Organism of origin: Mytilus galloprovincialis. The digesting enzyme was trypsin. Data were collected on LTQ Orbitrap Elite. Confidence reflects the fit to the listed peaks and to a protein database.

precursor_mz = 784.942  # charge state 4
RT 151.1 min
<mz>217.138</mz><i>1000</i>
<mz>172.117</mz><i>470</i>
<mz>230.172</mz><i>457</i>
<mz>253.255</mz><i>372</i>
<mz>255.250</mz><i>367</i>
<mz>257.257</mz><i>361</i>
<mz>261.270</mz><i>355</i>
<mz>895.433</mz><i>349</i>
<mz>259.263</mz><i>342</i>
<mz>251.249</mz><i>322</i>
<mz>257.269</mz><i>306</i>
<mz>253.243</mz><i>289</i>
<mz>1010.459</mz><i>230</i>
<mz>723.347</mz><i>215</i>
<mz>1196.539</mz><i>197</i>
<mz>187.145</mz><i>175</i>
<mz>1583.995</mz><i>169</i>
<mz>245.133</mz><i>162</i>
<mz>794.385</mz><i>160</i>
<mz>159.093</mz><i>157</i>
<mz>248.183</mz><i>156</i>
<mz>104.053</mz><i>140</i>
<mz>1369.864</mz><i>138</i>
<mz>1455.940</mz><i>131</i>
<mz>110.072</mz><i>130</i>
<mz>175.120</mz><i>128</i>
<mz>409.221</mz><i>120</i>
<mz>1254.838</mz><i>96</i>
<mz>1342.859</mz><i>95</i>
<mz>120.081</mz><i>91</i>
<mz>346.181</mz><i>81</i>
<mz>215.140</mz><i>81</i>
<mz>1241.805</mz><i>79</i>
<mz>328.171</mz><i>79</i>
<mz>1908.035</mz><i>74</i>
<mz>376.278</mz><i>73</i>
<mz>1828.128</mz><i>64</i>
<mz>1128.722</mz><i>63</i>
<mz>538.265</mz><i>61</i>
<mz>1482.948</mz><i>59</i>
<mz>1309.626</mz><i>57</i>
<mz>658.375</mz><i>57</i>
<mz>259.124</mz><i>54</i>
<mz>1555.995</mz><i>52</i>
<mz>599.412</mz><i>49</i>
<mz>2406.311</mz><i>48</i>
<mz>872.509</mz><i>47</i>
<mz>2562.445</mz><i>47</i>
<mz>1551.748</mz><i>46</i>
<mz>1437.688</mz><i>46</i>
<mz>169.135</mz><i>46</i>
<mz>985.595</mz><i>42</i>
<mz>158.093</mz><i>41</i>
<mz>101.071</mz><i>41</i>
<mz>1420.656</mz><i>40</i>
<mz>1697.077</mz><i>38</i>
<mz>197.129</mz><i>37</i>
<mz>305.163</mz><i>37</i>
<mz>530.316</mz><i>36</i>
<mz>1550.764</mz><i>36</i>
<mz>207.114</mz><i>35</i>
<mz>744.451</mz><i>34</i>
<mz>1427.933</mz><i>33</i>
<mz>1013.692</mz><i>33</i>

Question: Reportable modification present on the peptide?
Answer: Yes: a TMT 6/10/11-plex tag on K7 and a TMT 6/10/11-plex tag on K10.

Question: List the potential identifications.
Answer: MITIDGK(+229.16)QIK(+229.16)LQIWDTAGQESFR, 99%

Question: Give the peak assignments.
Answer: immonium Q (101.07), immonium M (104.05), immonium F (120.08), y1-NH3 (158.09), immonium W (159.09), y1 (175.12), a2 (217.14), cleaved tag (230.17), b2 (245.13), y2-NH3 (305.16), b3-H2O (328.17), b3 (346.18), y3 (409.22), DGK(+229.16) internal (530.32), y4 (538.27), K(+229.16)QI internal (599.41), DGK(+229.16)Q internal (658.38), y6 (723.35), y7 (794.39), y8 (895.43), y9 (1010.46), y10 (1196.54), y11 (1309.63), y12-NH3 (1420.66), y12 (1437.69), y13 (1550.76), b12 (1828.13), y14 (1908.04)

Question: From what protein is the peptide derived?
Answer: Beta-galactosidase (MGAL_10B090828, A0A8B6G6H2), residues 596 to 618.